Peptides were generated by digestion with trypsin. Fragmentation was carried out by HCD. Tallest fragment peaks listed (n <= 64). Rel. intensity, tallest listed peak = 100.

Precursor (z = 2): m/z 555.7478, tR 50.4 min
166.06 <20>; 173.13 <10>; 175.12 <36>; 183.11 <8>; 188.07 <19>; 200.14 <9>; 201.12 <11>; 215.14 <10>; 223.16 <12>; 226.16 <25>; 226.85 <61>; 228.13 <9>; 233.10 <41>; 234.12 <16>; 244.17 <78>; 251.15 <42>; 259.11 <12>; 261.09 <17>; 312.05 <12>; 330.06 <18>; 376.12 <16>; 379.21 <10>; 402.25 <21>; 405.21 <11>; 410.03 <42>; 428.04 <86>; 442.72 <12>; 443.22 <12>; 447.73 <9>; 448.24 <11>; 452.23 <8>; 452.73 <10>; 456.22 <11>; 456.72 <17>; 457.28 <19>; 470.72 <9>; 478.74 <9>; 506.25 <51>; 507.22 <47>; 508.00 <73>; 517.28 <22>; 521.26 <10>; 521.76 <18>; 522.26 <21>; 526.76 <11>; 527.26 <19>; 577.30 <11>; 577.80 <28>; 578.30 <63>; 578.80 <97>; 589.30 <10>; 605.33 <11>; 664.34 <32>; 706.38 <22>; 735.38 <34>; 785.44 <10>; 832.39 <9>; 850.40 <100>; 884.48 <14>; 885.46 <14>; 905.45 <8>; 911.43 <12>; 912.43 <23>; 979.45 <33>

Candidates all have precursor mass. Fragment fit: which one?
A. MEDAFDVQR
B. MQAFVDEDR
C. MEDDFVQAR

Choice A, MEDAFDVQR. The number of matched b and y ions is 9 for A, 2 for B and 6 for C.

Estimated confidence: almost certain, 99%
Ions assigned:
175.12 y1
402.25 y3
517.28 y4
664.34 y5
735.38 y6
850.40 y7
979.45 y8
261.09 b2
376.12 b3
832.39 y7-H2O
233.10 a2